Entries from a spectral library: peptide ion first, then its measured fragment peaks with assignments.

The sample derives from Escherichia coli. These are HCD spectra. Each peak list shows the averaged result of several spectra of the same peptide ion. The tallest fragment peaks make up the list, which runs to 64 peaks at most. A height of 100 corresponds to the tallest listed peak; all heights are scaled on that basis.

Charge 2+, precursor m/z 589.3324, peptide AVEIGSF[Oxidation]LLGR
Mz = 84.045, y = 10, annotation = imm(E-H2O);
Mz = 84.081, y = 10;
Mz = 86.097, y = 100, annotation = imm(L/I);
Mz = 87.055, y = 4;
Mz = 101.071, y = 8;
Mz = 102.055, y = 16, annotation = imm(E);
Mz = 104.052, y = 5;
Mz = 110.071, y = 21;
Mz = 115.086, y = 4;
Mz = 120.081, y = 29, annotation = imm(F);
Mz = 129.102, y = 16;
Mz = 130.065, y = 4;
Mz = 130.085, y = 5;
Mz = 136.076, y = 18;
Mz = 143.081, y = 3;
Mz = 143.118, y = 82, annotation = a2;
Mz = 147.113, y = 11;
Mz = 157.133, y = 7;
Mz = 158.092, y = 5, annotation = y1-NH3;
Mz = 159.091, y = 5;
Mz = 169.133, y = 9;
Mz = 172.114, y = 6;
Mz = 173.128, y = 19;
Mz = 175.119, y = 24, annotation = y1;
Mz = 183.149, y = 10;
Mz = 185.128, y = 4;
Mz = 185.163, y = 6;
Mz = 196.145, y = 11;
Mz = 197.129, y = 15;
Mz = 199.179, y = 6;
Mz = 201.123, y = 10, annotation = int VE-CO;
Mz = 211.143, y = 4;
Mz = 213.086, y = 3;
Mz = 215.139, y = 20, annotation = int EI-CO;
Mz = 215.257, y = 6;
Mz = 219.112, y = 3;
Mz = 224.138, y = 7;
Mz = 225.122, y = 4, annotation = int EI-H2O;
Mz = 229.117, y = 6, annotation = int VE;
Mz = 232.140, y = 12, annotation = y2;
Mz = 243.133, y = 5, annotation = int EI;
Mz = 282.142, y = 4, annotation = b3-H2O;
Mz = 300.155, y = 37, annotation = b3;
Mz = 328.195, y = 4, annotation = y3-NH3;
Mz = 338.208, y = 10;
Mz = 345.223, y = 16, annotation = y3;
Mz = 351.166, y = 4;
Mz = 386.720, y = 9;
Mz = 458.312, y = 9, annotation = y4;
Mz = 474.263, y = 7;
Mz = 532.237, y = 3;
Mz = 576.302, y = 7;
Mz = 621.375, y = 8, annotation = y5;
Mz = 698.417, y = 4;
Mz = 708.405, y = 10, annotation = y6;
Mz = 709.395, y = 4;
Mz = 753.391, y = 4;
Mz = 765.425, y = 56, annotation = y7;
Mz = 767.418, y = 5;
Mz = 770.468, y = 3;
Mz = 772.433, y = 23;
Mz = 878.511, y = 28, annotation = y8;
Mz = 955.490, y = 7;
Mz = 1007.549, y = 23, annotation = y9
Confidence: confident

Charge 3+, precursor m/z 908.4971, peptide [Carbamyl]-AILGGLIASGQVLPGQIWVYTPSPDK
Mz = 101.072, y = 5, annotation = imm(Q);
Mz = 106.797, y = 3;
Mz = 159.092, y = 3, annotation = imm(W);
Mz = 165.650, y = 3;
Mz = 172.108, y = 3;
Mz = 186.087, y = 11, annotation = int GQ;
Mz = 192.826, y = 3;
Mz = 200.139, y = 12, annotation = a2;
Mz = 223.273, y = 5;
Mz = 228.134, y = 98, annotation = b2;
Mz = 273.120, y = 11, annotation = int SGQ;
Mz = 283.140, y = 34, annotation = int PGQ;
Mz = 284.197, y = 6, annotation = int ILG;
Mz = 285.155, y = 7, annotation = int GQV;
Mz = 299.169, y = 3, annotation = int GQI;
Mz = 313.223, y = 4, annotation = a3;
Mz = 341.181, y = 5, annotation = y3-H2O;
Mz = 341.219, y = 53, annotation = b3;
Mz = 344.153, y = 3, annotation = int ASGQ;
Mz = 357.177, y = 3;
Mz = 359.194, y = 20, annotation = y3;
Mz = 368.230, y = 4;
Mz = 372.188, y = 4, annotation = int SGQV;
Mz = 396.226, y = 15, annotation = int LPGQ;
Mz = 398.241, y = 26, annotation = b4;
Mz = 415.230, y = 4;
Mz = 442.227, y = 4;
Mz = 443.225, y = 4;
Mz = 446.223, y = 5, annotation = y4;
Mz = 455.262, y = 100, annotation = b5;
Mz = 525.267, y = 4, annotation = y5-H2O;
Mz = 543.277, y = 32, annotation = y5;
Mz = 556.308, y = 16;
Mz = 568.346, y = 52, annotation = b6;
Mz = 571.274, y = 4;
Mz = 580.332, y = 3;
Mz = 582.302, y = 6, annotation = int PGQIW;
Mz = 644.325, y = 24, annotation = y6;
Mz = 669.391, y = 4;
Mz = 681.441, y = 23;
Mz = 681.531, y = 3;
Mz = 705.554, y = 3;
Mz = 735.877, y = 3;
Mz = 744.379, y = 17, annotation = y13^2;
Mz = 752.466, y = 12, annotation = b8;
Mz = 783.438, y = 6;
Mz = 797.456, y = 3;
Mz = 798.396, y = 6;
Mz = 800.926, y = 5, annotation = y14^2;
Mz = 807.387, y = 32, annotation = y7;
Mz = 885.235, y = 3;
Mz = 888.495, y = 32;
Mz = 896.516, y = 5, annotation = b10;
Mz = 906.458, y = 18, annotation = y8;
Mz = 945.476, y = 10;
Mz = 1001.568, y = 13;
Mz = 1092.534, y = 43, annotation = y9;
Mz = 1123.643, y = 5, annotation = b12;
Mz = 1205.621, y = 6, annotation = y10;
Mz = 1390.681, y = 6;
Mz = 1470.768, y = 4;
Mz = 1487.748, y = 72, annotation = y13;
Mz = 1600.820, y = 11;
Mz = 1601.859, y = 10
Confidence: confident

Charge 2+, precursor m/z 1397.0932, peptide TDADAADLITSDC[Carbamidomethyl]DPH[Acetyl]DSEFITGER
Mz = 147.734, y = 4;
Mz = 159.076, y = 10, annotation = int TG;
Mz = 171.077, y = 7;
Mz = 175.119, y = 29, annotation = y1;
Mz = 189.087, y = 9, annotation = a2;
Mz = 201.124, y = 6, annotation = int DL-CO;
Mz = 213.087, y = 5, annotation = int DP;
Mz = 215.139, y = 8, annotation = int IT;
Mz = 217.082, y = 35, annotation = b2;
Mz = 229.118, y = 8, annotation = int DL;
Mz = 243.098, y = 5;
Mz = 259.111, y = 5;
Mz = 270.109, y = 9, annotation = b3-H2O;
Mz = 288.119, y = 21, annotation = b3;
Mz = 300.155, y = 10, annotation = int ADL;
Mz = 302.099, y = 17, annotation = int DAD;
Mz = 329.145, y = 8, annotation = int ADAA;
Mz = 359.156, y = 6;
Mz = 361.184, y = 16, annotation = y3;
Mz = 371.193, y = 6, annotation = int AADL;
Mz = 374.139, y = 6;
Mz = 385.136, y = 17, annotation = b4-H2O;
Mz = 401.208, y = 6, annotation = int ITGE;
Mz = 403.146, y = 37, annotation = b4;
Mz = 426.161, y = 4;
Mz = 429.164, y = 9;
Mz = 445.203, y = 13, annotation = y4-NH3;
Mz = 446.195, y = 7, annotation = a5;
Mz = 456.173, y = 21, annotation = b5-H2O;
Mz = 462.230, y = 30, annotation = y4;
Mz = 471.209, y = 7;
Mz = 474.184, y = 23, annotation = b5;
Mz = 486.223, y = 7;
Mz = 516.229, y = 6;
Mz = 527.211, y = 12, annotation = b6-H2O;
Mz = 542.245, y = 6;
Mz = 545.217, y = 15, annotation = b6;
Mz = 557.257, y = 5;
Mz = 559.200, y = 8;
Mz = 575.316, y = 11, annotation = y5;
Mz = 579.172, y = 6;
Mz = 624.228, y = 5;
Mz = 642.238, y = 14, annotation = b7-H2O;
Mz = 660.248, y = 32, annotation = b7;
Mz = 722.381, y = 19, annotation = y6;
Mz = 728.319, y = 5;
Mz = 745.336, y = 4, annotation = a8;
Mz = 755.313, y = 9, annotation = b8-H2O;
Mz = 773.336, y = 10, annotation = b8;
Mz = 851.428, y = 8, annotation = y7;
Mz = 863.432, y = 7;
Mz = 905.441, y = 8;
Mz = 938.458, y = 59, annotation = y8;
Mz = 1053.484, y = 16, annotation = y9;
Mz = 1079.473, y = 8;
Mz = 1219.584, y = 7;
Mz = 1311.584, y = 12, annotation = y11-H2O;
Mz = 1329.598, y = 100, annotation = y11;
Mz = 1444.653, y = 6;
Mz = 1604.665, y = 11, annotation = y13;
Mz = 1719.685, y = 7, annotation = y14;
Mz = 1806.724, y = 11, annotation = y15;
Mz = 1889.769, y = 5, annotation = y16-H2O;
Mz = 1907.750, y = 19
Confidence: confident